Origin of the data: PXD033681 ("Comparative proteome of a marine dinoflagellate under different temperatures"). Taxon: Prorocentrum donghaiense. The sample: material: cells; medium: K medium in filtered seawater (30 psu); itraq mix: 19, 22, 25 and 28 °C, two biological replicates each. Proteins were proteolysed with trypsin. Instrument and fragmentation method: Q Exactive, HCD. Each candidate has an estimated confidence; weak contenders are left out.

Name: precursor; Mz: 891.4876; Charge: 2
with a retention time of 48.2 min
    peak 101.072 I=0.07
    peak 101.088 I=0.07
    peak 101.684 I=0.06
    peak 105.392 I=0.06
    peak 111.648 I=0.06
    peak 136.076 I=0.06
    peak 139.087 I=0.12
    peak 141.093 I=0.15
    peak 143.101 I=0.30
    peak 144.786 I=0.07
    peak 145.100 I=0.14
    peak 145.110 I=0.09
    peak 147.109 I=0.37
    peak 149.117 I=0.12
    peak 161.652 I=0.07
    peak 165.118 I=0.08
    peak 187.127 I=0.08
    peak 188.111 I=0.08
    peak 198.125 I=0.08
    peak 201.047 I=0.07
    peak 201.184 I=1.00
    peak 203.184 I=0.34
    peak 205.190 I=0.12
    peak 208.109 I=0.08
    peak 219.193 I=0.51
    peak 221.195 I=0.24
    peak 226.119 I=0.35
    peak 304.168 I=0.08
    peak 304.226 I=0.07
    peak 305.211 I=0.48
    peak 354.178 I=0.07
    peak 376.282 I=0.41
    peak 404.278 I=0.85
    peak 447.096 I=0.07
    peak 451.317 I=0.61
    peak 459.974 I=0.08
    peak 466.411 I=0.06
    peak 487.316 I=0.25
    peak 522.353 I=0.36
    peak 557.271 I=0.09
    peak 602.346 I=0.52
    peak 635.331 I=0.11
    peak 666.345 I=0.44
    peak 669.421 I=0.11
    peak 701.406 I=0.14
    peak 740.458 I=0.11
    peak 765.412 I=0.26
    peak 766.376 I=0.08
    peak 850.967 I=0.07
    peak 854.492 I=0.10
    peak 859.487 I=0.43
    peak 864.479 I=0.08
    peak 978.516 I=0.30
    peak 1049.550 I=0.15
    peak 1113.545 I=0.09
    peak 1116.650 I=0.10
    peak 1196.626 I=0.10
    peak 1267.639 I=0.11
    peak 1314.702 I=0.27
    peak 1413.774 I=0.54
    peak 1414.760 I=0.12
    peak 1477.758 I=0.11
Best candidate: (+304.21)-VM(+15.99)DVYNAFAK(+304.21)
Confidence in the match: very high
Cleavages seen: 8 of 9; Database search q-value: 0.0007; Protein: Peridinin-chlorophyll a-binding protein (PCP, A0A2U8YM09); Measured neutral mass: 1780.961 Da
Fragment ions: 404.278 [b1] | 451.317 [y1] | 602.346 [b3-CH4SO] | 305.211 [whole tag] | 666.345 [b3] | 859.487 [parent-CH4SO^2] | 376.282 [a1] | 522.353 [y2] | 978.516 [b6-CH4SO] | 1314.702 [y9-CH4SO] | 765.412 [b4] | 487.316 [b2-CH4SO] | 1049.550 [b7-CH4SO] | 701.406 [b4-CH4SO] | 740.458 [y4] | 669.421 [y3] | 1196.626 [b8-CH4SO] | 854.492 [y5] | 1116.650 [y7] | 1113.545 [b7] | 864.479 [b5-CH4SO] | 136.076 [immonium Y]